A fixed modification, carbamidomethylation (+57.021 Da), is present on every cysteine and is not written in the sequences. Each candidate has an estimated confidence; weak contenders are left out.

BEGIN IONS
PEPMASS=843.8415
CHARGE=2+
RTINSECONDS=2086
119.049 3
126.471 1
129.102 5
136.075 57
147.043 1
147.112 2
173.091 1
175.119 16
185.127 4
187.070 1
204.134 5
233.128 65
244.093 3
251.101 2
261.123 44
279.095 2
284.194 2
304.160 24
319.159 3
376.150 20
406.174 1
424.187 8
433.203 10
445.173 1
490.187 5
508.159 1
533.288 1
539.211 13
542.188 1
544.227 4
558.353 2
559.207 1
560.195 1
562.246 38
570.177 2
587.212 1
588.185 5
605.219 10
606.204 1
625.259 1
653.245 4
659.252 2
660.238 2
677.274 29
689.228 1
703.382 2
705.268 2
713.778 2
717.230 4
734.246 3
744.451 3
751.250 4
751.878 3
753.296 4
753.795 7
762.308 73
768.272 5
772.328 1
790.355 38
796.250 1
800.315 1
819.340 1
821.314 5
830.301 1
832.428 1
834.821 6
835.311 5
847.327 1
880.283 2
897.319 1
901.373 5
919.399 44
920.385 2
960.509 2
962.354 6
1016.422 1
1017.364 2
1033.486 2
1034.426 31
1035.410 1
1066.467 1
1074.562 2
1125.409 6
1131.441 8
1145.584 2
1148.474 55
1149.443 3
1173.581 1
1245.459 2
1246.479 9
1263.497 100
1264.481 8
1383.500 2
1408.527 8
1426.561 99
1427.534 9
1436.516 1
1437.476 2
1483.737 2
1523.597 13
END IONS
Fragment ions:
m/z 175.119: y1
m/z 304.160: y2
m/z 433.203: y3
m/z 562.246: y4
m/z 677.274: y5
m/z 790.355: y6
m/z 919.399: y7
m/z 1034.426: y8
m/z 1148.474: y9
m/z 1263.497: y10
m/z 1426.561: y11
m/z 713.778: y11 2+
m/z 1523.597: y12
m/z 762.308: y12 2+
m/z 261.123: b2
m/z 424.187: b3
m/z 539.211: b4
m/z 653.245: b5
m/z 768.272: b6
m/z 897.319: b7
m/z 1383.500: b11
m/z 544.227: y4-H2O
m/z 659.252: y5-H2O
m/z 660.238: y5-NH3
m/z 901.373: y7-H2O
m/z 1016.422: y8-H2O
m/z 1131.441: y9-NH3
m/z 1246.479: y10-NH3
m/z 1408.527: y11-H2O
m/z 705.268: y11-NH3 2+
m/z 753.296: y12-H2O 2+
m/z 753.795: y12-NH3 2+
m/z 406.174: b3-H2O
m/z 751.250: b6-NH3
m/z 880.283: b7-NH3
m/z 233.128: a2
m/z 625.259: a5
m/z 834.821: precursor-H2O 2+
m/z 251.101: internal-YD-CO
m/z 279.095: internal-YD
m/z 376.150: internal-PYD
m/z 605.219: internal-PYDND
m/z 136.075: Imm-Y
Best match: YPYDNDELDEEER - 0.99
Modified residues: none | Elemental formula: C71H99N17O31 | Precursor error: -0.5 ppm | Intensity explained: 86% | Bond coverage: 12 of 12 | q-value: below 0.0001 | Species: Sordaria macrospora | Measured neutral mass: 1685.668 Da | Termini: one end was not made by the enzyme | Order not fixed by the main ion series: none

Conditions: Sample: Sordaria macrospora. Experimental condition: strain: R19027 (wild type); genotype: wild type; genome: PRJNA391581; material: mycelium; time: 7 days; medium: BMM liquid medium; method: trypsin digestion, pH 8. Enzymatic digestion was performed using trypsin.